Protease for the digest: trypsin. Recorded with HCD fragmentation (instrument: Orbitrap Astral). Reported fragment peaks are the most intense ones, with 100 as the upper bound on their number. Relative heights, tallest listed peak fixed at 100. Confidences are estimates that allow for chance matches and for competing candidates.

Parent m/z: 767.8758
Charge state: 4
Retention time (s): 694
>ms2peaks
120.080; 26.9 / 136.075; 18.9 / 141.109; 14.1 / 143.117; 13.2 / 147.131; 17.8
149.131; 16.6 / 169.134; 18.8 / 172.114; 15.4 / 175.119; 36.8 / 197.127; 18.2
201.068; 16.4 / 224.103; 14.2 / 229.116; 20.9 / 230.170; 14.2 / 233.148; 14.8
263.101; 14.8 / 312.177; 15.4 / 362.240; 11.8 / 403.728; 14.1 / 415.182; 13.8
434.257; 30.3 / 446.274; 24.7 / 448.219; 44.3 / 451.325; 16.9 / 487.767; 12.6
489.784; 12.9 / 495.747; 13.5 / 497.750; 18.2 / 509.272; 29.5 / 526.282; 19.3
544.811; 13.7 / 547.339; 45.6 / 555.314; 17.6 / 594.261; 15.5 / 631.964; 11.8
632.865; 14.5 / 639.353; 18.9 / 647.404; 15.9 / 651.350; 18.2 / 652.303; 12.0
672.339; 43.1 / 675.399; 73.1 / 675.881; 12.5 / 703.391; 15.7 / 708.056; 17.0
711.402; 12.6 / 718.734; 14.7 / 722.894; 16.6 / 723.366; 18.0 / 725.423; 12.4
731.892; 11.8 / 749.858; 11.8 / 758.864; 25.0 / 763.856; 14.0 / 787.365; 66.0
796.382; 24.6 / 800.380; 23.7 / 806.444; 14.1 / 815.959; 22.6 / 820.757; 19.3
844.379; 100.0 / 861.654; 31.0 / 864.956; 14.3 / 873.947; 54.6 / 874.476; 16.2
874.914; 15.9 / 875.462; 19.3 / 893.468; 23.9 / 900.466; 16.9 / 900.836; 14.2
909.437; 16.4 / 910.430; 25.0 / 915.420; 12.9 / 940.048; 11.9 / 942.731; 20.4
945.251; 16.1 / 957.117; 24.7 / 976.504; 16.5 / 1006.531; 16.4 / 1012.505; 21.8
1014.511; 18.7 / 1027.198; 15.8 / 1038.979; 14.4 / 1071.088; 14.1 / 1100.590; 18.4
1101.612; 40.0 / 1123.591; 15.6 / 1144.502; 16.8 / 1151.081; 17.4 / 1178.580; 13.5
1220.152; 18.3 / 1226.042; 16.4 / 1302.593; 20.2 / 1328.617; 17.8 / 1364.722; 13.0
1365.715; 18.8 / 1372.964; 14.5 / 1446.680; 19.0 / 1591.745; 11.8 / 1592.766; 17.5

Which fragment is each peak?
y1 +R at 175.119, y2 +H at 312.177, y5 +IDV at 639.353, y7 +NF at 900.466, y8 +N at 1014.511, y13 at 1591.745, y13 2+ at 796.382, y15 2+ +ID at 910.430, y17 2+ +EQ at 1038.979, b1 +(tmtpro)-E at 434.257, b2 +I at 547.339, b3 +Q at 675.399, b4 +M at 806.444, b5 +S at 893.468, y13-H2O 2+ at 787.365, b5-H2O at 875.462, a3 at 647.404, int(PSTE) at 415.182, imm(F) at 120.080, imm(Y) at 136.075

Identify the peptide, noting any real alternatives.
(tmtpro)-EIQMSVEQIDPSTEYNNFIDVHR (confidence 99%)

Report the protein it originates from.
Tyrosine-protein kinase Fer (FER, P16591), residues 246 to 268.

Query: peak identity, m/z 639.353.
m/z 639.353, ion y5, the last 5 residues (IDVHR), charge 1+.

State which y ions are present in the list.
y1, y2, y5, y7, y8, y13, y15 and y17.